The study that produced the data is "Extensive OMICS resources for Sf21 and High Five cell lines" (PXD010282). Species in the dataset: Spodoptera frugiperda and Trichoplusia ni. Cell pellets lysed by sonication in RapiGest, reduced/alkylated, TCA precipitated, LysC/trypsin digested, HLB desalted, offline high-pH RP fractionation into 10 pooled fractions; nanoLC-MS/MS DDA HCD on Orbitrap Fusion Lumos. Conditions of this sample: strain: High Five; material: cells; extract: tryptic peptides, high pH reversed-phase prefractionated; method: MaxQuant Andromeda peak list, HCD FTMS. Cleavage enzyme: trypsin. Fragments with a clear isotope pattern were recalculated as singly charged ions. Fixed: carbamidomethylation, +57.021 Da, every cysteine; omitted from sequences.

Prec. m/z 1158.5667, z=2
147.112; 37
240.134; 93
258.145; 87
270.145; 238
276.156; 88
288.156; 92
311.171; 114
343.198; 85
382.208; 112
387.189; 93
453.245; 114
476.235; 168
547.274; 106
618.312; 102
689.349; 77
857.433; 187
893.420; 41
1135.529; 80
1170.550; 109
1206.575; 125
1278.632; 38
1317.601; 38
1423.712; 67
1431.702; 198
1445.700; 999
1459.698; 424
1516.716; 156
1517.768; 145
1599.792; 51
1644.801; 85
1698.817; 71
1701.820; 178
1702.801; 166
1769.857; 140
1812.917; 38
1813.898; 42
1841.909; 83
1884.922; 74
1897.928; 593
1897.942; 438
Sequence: unidentified